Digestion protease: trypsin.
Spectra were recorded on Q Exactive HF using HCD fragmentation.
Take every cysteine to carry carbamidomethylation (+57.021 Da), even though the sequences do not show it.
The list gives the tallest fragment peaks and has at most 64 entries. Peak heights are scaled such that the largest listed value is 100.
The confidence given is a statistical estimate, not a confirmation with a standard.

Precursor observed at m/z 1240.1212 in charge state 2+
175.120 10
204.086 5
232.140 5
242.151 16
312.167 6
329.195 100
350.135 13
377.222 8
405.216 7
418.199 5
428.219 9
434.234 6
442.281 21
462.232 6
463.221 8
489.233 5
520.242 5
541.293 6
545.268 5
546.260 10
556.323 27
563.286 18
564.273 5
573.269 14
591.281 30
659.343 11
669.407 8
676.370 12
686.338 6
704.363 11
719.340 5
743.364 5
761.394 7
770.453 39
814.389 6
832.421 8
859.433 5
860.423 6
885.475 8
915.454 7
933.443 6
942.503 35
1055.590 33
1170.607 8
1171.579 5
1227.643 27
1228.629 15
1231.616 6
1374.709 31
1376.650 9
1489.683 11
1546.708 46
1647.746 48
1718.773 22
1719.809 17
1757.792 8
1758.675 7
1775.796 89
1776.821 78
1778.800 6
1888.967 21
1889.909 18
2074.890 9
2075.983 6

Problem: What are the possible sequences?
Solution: AGLYGEIGATGDFGDIGDTINLPGR, 0.99

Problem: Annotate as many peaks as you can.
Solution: 329.195 is y3, 770.453 is y7, 942.503 is y9, 1055.590 is y10, 1374.709 is y13, 591.281 is b6, 556.323 is y5, 1227.643 is y12, 1888.967 is y19, 442.281 is y4, 563.286 is a6, 242.151 is b3, 573.269 is b6-18, 350.135 is int(YGE), 676.370 is a7, 704.363 is b7, 175.120 is y1, 885.475 is y8, 669.407 is y6, 1170.607 is y11, 832.421 is b9, 377.222 is a4, 463.221 is int(LYGE), 915.454 is b10-18, 761.394 is b8, 405.216 is b4, 1231.616 is parent-17^2, 312.167 is y3-17, 462.232 is b5, 232.140 is y2

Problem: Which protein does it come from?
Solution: Collagen alpha-2(IV) chain (COL4A2, P08572), residues 1078 to 1102.

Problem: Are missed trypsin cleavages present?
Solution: No, none.

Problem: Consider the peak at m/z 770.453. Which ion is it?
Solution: The ion y7 gives the peak at m/z 770.453; it corresponds to the last 7 residues (TINLPGR), charge 1+.

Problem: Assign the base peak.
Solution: Peak m/z 329.195 -> y3: the last 3 residues (PGR), charge 1+.